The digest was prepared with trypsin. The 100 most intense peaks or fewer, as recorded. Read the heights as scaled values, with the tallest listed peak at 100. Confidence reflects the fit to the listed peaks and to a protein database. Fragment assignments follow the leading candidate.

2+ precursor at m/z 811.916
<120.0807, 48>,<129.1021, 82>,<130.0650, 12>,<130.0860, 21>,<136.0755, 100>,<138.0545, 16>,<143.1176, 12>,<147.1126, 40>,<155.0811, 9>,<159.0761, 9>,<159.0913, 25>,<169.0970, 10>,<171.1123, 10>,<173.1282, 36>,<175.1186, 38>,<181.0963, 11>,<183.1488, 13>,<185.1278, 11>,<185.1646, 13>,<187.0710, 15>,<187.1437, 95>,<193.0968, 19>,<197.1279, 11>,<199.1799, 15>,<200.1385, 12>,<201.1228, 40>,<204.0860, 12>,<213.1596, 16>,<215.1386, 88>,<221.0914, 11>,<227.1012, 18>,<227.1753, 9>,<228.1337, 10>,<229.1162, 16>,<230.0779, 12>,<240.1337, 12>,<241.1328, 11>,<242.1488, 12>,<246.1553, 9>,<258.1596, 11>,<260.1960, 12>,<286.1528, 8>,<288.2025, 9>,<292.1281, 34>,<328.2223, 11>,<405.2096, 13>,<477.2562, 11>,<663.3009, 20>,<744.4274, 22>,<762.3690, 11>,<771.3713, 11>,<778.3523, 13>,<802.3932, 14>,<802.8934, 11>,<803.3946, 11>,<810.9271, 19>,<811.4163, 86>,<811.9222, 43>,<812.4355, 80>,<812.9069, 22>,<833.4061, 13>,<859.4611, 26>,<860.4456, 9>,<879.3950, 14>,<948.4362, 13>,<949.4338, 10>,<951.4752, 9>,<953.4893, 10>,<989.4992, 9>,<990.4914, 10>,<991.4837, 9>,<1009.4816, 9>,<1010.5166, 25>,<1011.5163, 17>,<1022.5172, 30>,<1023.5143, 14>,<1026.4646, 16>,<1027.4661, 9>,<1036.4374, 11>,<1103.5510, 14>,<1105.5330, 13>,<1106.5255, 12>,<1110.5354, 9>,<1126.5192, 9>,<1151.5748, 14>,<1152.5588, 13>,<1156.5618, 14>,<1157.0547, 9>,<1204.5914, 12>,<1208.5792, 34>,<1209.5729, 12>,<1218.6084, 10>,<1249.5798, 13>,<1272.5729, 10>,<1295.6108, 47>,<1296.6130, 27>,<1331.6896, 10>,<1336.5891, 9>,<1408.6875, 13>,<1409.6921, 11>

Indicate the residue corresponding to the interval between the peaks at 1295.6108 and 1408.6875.
The gap comes to 113.0767. The residue that fits is leucine or isoleucine (L/I), residue mass 113.0841.

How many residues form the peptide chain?
Residue count: 15.

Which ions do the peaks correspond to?
| m/z | ion |
|---|---|
| 147.11 | y1 +K |
| 260.20 | y2 +I |
| 744.43 | y7 |
| 859.46 | y8 +D |
| 1022.52 | y9 +Y |
| 1151.57 | y10 +E |
| 1208.58 | y11 +G |
| 1295.61 | y12 +S |
| 1408.69 | y13 +L |
| 215.14 | b2 +TL |
| 328.22 | b3 +L |
| 879.40 | b8 |
| 129.10 | y1-H2O |
| 130.09 | y1-NH3 |
| 197.13 | b2-H2O |
| 187.14 | a2 |
| 811.92 | prec 2+ |
| 136.08 | imm(Y) |
| 1023.51 | y9 isotope |
| 1209.57 | y11 isotope |
| 1296.61 | y12 isotope |
| 1409.69 | y13 isotope |

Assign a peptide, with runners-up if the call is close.
TLLSGEYDGENAIIK
Match probability: 99%

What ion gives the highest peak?
The peak at m/z 136.0755 is assigned to imm(Y), which represents the immonium ion of tyrosine.

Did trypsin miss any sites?
It has none.

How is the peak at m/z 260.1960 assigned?
The ion observed at m/z 260.1960 is y2. It represents the last 2 residues (IK), charge 1+.

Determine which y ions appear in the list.
y1, y2, y7, y8, y9, y10, y11, y12 and y13.